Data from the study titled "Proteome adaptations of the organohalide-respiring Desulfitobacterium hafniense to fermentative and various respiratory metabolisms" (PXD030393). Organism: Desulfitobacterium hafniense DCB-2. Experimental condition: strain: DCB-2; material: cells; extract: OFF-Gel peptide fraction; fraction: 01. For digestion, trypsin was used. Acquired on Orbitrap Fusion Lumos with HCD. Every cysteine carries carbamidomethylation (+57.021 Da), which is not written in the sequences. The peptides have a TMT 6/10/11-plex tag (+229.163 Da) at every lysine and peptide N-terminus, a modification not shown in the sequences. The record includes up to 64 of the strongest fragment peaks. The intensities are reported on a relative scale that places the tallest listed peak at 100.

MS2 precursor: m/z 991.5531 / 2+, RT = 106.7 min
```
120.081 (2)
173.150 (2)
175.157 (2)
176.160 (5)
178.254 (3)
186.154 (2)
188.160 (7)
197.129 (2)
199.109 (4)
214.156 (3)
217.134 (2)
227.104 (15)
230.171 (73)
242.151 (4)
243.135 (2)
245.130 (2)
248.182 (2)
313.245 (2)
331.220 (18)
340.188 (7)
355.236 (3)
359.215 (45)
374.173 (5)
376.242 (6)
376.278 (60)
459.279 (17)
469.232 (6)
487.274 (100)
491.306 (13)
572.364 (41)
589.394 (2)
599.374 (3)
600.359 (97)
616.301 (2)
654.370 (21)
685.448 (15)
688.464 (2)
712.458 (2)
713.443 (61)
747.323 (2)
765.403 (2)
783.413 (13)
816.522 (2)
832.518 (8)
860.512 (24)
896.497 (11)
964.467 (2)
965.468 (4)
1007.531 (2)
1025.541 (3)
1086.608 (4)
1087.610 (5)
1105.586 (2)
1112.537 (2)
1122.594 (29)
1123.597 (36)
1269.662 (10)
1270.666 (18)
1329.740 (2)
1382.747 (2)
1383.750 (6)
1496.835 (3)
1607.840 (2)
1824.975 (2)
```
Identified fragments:
376.278 → y1
491.306 → y2
654.370 → y3
783.413 → y4
896.497 → y5
1025.541 → y6
1122.594 → y7
1269.662 → y8
1382.747 → y9
359.215 → b1
487.274 → b2
600.359 → b3
713.443 → b4
860.512 → b5
1086.608 → b7
765.403 → y4-H2O
1007.531 → y6-H2O
331.220 → a1
459.279 → a2
572.364 → a3
685.448 → a4
832.518 → a5
199.109 → PE-CO internal
214.156 → QL-CO internal
217.134 → FP-CO internal
227.104 → PE internal
242.151 → QL internal
243.135 → EI internal
245.130 → FP internal
340.188 → PEI internal
355.236 → QLI internal
374.173 → FPE internal
469.232 → PEIE internal
747.323 → PEIEYD internal
120.081 → imm F
230.171 → intact tag
1087.610 → b7 iso1
1123.597 → y7 iso1
Rank 1: EQLIFPEIEYDK (0.99)
Formula: C87[13C]8H146N16[15N]2O27
Intensity explained: 90%
Bond coverage: 11 of 11
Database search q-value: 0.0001
Species: Desulfitobacterium hafniense
Residues the ladder does not order: none